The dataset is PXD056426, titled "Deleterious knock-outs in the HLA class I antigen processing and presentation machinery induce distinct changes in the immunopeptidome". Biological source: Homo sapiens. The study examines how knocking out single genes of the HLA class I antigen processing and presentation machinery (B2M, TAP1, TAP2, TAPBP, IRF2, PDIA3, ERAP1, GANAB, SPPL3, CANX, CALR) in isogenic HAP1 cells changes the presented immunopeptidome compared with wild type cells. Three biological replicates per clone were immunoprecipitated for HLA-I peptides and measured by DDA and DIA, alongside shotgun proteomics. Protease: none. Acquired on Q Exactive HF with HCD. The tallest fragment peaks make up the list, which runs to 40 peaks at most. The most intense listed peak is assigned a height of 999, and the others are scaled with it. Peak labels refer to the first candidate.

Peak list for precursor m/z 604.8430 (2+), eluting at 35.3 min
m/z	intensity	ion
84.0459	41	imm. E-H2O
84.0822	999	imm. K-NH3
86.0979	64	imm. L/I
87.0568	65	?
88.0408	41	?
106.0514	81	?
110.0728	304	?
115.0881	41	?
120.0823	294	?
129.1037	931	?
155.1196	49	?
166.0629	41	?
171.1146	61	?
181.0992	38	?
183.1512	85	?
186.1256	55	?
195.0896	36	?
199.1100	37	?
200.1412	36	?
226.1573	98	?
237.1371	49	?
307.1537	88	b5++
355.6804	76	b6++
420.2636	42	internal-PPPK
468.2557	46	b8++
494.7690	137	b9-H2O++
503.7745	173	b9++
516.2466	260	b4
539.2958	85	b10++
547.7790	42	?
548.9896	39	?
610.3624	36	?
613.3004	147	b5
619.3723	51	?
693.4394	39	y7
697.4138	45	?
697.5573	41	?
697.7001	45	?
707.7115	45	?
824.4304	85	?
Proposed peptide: RETEPPPKAAL (confidence 99%)
Modified residues: none; Formula: C53H89N15O17; Monoisotopic mass: 1207.6561 Da; Mass error: +12.7 ppm; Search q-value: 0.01; Protein match: DNA ligase 1 (LIG1, P18858); Species: Homo sapiens; Neutral mass: 1207.671 Da; Stretches of unproven order: R1-E4, P7-K8